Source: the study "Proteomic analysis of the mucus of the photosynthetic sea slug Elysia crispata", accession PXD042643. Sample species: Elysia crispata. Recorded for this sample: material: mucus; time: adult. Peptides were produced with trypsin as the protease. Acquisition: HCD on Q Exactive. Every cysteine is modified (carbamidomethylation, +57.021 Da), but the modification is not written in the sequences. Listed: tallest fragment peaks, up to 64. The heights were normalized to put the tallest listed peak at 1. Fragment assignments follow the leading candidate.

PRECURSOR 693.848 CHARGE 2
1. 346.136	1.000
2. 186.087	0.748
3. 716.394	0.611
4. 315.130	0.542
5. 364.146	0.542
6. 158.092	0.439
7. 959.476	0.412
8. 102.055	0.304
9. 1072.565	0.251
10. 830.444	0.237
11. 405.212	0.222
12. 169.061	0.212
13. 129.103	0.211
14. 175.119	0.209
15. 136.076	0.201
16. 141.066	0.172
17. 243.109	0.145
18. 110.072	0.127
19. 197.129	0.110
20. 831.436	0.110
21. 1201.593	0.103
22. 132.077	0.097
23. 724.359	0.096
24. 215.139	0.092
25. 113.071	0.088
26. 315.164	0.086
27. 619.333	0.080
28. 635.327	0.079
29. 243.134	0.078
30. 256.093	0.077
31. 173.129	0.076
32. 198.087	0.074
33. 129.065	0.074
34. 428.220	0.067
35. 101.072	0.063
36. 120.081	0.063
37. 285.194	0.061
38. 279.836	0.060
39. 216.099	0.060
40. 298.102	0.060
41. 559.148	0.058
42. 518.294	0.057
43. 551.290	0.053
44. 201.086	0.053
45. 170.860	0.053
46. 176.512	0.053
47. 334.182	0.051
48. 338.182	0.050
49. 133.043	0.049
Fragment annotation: 175.119: y1, 405.212: y3, 518.294: y4, 619.333: y5, 716.394: y6, 830.444: y7, 959.476: y8, 1072.565: y9, 1201.593: y10, 186.087: b2, 315.130: b3, 428.220: b4, 169.061: b2-17, 298.102: b3-17, 158.092: a2, 197.129: int. TI-18, 201.086: int. AE, 215.139: int. TI, 243.134: int. EI, 102.055: E immonium
Putative IDs: {"NAEIENPTITER": 0.99}
Modified residues: none
Calculated mass: 1385.6787 Da
Bonds covered: 9 of 11
Protein match: Uncharacterized protein (RRG08_048441, A0AAE1EBU2)
Taxon: Elysia crispata